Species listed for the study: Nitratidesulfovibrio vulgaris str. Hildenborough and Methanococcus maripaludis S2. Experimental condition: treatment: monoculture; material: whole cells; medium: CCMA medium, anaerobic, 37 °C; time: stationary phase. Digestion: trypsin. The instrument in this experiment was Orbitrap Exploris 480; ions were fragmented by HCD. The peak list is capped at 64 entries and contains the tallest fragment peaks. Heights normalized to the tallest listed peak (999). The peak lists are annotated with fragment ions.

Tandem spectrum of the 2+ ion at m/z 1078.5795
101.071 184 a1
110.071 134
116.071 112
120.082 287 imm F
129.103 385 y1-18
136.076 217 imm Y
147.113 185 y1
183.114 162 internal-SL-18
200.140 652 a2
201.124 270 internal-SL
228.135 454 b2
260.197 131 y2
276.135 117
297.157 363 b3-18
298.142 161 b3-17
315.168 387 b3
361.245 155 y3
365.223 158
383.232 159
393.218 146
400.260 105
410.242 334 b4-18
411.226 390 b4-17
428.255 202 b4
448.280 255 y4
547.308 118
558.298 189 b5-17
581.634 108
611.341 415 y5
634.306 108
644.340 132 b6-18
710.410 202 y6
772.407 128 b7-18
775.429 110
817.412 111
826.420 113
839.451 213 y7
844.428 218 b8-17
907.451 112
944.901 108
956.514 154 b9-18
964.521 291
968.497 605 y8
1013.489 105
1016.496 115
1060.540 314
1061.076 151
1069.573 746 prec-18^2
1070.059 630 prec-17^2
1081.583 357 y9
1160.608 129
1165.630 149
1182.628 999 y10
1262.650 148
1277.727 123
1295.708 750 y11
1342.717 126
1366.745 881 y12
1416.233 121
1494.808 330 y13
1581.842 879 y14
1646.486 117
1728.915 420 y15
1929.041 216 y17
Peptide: QVSLFSQALTLEEVYSTLK
P(correct): 0.99
Calculated mass: 2155.1413 Da | Precursor mass error: +1.5 ppm | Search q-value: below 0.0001 | Species: Methanococcus maripaludis | Measured neutral mass: 2155.144 Da